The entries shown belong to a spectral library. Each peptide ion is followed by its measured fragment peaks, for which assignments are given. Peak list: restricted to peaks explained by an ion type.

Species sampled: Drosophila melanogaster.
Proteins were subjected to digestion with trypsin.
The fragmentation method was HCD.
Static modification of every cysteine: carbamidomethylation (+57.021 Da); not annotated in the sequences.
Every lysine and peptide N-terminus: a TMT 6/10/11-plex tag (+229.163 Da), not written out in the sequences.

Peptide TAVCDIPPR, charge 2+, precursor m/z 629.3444
175.119	97	y_1
195.113	14	int(PP)
230.170	71	cleaved tag
255.145	73	y_2-NH3
272.172	21	y_2
276.065	19	int(CD)
331.218	43	b_1
352.198	59	y_3-NH3
369.224	65	y_3
374.260	16	a_2
375.134	14	int(VCD)
402.255	48	b_2
482.308	100	y_4
501.324	22	b_3
661.354	24	b_4
776.381	99	b_5
Confidence: very high

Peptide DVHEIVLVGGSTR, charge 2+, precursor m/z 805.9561
110.072	57	imm. H
112.087	10	imm. R-NH3
158.093	13	y_1-NH3
175.119	50	y_1
230.171	100	cleaved tag
345.198	88	b_1
416.272	28	a_2
444.266	30	b_2
461.765	14	b_6 2+
462.266	14	b_6 2+ 13C
477.243	13	y_5
553.331	12	a_3
576.311	11	y_6
581.326	23	b_3
689.396	14	y_7
710.368	36	b_4
788.470	14	y_8
823.455	19	b_5
901.547	18	y_9
922.524	12	b_6
1030.591	15	y_10
1167.650	11	y_11
Confidence: very high